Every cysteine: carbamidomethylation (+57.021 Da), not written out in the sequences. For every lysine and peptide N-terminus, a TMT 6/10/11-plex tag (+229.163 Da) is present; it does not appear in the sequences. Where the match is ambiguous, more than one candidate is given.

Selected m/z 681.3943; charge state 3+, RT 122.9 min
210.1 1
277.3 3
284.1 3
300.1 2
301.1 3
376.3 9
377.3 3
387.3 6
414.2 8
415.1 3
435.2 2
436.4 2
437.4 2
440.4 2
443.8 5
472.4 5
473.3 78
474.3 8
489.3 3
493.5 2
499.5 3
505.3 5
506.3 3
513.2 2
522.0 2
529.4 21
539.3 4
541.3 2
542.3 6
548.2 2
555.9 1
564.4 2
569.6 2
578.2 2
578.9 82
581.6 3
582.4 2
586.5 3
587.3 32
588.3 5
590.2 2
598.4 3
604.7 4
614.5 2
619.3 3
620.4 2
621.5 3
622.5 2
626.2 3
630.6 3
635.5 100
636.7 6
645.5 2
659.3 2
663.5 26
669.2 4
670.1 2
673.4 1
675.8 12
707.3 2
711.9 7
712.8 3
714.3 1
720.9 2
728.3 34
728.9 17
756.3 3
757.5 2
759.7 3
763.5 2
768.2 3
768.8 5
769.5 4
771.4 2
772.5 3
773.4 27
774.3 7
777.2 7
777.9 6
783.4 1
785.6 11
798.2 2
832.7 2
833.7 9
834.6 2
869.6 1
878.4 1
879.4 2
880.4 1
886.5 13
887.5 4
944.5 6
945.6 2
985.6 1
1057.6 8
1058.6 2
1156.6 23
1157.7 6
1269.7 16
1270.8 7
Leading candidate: VAVGSDADLVIWNPK
Confidence: 99%
Mods: only the fixed ones
Elemental formula: C88[13C]8H154N20[15N]2O26
Monoisotopic mass: 2041.1614 Da
Intensity explained: 69%
Cleavages seen: 8 of 14
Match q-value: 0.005
From protein: Dihydropyrimidinase-related protein 4 (DPYSL4, O14531)
Protein's organism: Homo sapiens
Order not fixed by the main ion series: V1-V3, G4-D8
Fragment ions:
  376.3 y1
  377.3 y1 M+1
  443.8 y5(2+)
  473.3 y2
  474.3 y2 M+1
  499.5 b3
  529.4 b9(2+)
  578.9 b10(2+)
  587.3 y3
  588.3 y3 M+1
  635.5 b11(2+)
  675.8 parent-H2O(3+)
  728.3 b12(2+)
  772.5 y12(2+)
  773.4 y4
  774.3 y4 M+1
  785.6 b13(2+)
  833.7 b14(2+)
  886.5 y5
  887.5 y5 M+1
  944.5 b8
  945.6 b8 M+1
  1057.6 b9
  1058.6 b9 M+1
  1156.6 b10
  1157.7 b10 M+1
  1269.7 b11
  1270.8 b11 M+1

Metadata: The sample material stems from Homo sapiens. Conditions of this sample: strain: SH-SY5Y; material: cell lysate; extract: streptavidin enrichment of probe-labelled proteins. Peptides were generated by digestion with trypsin. Instrument: Orbitrap Fusion Lumos (fragmentation by CID). The fragment scans are low resolution (about ±0.5 m/z).